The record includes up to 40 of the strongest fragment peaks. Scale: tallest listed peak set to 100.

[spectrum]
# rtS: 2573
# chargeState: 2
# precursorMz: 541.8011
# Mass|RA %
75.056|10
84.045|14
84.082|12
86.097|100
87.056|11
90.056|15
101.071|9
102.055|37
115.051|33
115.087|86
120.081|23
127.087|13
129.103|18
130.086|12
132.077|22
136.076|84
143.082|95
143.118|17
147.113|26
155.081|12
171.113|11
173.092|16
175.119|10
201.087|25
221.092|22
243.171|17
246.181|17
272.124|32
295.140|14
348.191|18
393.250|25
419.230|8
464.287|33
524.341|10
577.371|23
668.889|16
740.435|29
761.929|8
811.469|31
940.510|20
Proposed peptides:
1. AAEAYLAFVK - 0.90
Elemental formula: C52H79N11O14
Theoretical neutral mass: 1081.5808 Da
Mass error: +6.3 ppm
Backbone bonds with an ion: 8 of 9
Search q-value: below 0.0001
Source protein: Tetratricopeptide repeat protein (MXAN_4870, Q1D2U5)
Species: Myxococcus xanthus
Neutral mass: 1081.588 Da
Residues the ladder does not order: none
Interpreted peaks:
imm E-H2O 84.045
imm K-NH3 84.082
imm L/I 86.097
imm E 102.055
a2 115.087
imm F 120.081
y1-H2O 129.103
y1-NH3 130.086
imm Y 136.076
b2 143.082
y1 147.113
AE-CO internal 173.092
AE internal 201.087
y2 246.181
b3 272.124
AYL internal 348.191
y3 393.250
AYLA internal 419.230
y4 464.287
y5 577.371
y6 740.435
y7 811.469
y8 940.510

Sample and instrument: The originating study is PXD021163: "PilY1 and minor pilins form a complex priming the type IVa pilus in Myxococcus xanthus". Sample: Myxococcus xanthus DK 1622. Recorded for this sample: strain: DK1622 derivative. Digestion: trypsin. Instrument of acquisition: Q Exactive.